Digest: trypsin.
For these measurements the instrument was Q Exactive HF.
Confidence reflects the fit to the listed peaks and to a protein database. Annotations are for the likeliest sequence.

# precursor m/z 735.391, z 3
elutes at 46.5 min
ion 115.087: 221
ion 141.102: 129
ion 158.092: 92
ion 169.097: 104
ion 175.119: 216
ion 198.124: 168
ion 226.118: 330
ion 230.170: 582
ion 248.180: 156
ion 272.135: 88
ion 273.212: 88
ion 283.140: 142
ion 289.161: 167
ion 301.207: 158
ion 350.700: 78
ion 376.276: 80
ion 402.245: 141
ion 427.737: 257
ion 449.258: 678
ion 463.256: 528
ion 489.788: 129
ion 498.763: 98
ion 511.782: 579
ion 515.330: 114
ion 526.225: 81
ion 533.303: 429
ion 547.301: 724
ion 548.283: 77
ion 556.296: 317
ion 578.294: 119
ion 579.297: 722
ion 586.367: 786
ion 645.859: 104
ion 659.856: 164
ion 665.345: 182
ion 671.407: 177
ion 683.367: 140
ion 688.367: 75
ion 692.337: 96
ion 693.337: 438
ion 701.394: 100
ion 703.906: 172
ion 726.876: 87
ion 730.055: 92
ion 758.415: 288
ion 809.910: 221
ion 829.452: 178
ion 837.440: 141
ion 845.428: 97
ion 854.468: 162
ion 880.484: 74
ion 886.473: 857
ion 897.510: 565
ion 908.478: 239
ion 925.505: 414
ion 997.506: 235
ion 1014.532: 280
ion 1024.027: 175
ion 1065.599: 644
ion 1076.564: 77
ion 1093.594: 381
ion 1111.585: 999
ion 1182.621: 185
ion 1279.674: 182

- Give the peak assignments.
  175.119: y_1 +R
289.161: y_3 +GG
402.245: y_4 +L
515.330: y_5 +L
586.367: y_6 +A
701.394: y_7 +D
758.415: y_8 +G
829.452: y_9 +A
886.473: y_10 +G
1014.532: y_11 +Q
1111.585: y_12 +P
556.296: y_12++
1182.621: y_13 +A
1279.674: y_14 +P
350.700: b_5++
854.468: b_7 +PG
427.737: b_7++
925.505: b_8 +A
463.256: b_8++
511.782: b_9++ +P
1093.594: b_10 +A
547.301: b_10++
659.856: b_12++ +PQ
688.367: b_13++ +G
809.910: b_16++ +AGD
845.428: b_17++ +A
158.092: y_1-NH3
272.135: y_3-NH3
997.506: y_11-NH3
498.763: y_11-H2O++
683.367: b_5-NH3
837.440: b_7-NH3
908.478: b_8-NH3
1076.564: b_10-NH3
897.510: a_8
1065.599: a_10
141.102: int. AP-CO
169.097: int. AP
198.124: int. PQ-CO
226.118: int. PQ
283.140: int. PQG
526.225: int. PQGAGD
230.170: whole tag

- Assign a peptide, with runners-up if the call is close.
  [+229.1629]-GREAGPGAPAPQGAGDALLGGR 0.99

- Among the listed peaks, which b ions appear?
  b5, b7, b8, b9, b10, b12, b13, b16 and b17.

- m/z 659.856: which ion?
  The signal at m/z 659.856 corresponds to b_12++, namely the first 12 residues (GREAGPGAPAPQ), charge 2+.

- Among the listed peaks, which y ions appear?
  y1, y3, y4, y5, y6, y7, y8, y9, y10, y11, y12, y13 and y14.

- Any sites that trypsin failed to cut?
  1, on the C-terminal side of R2.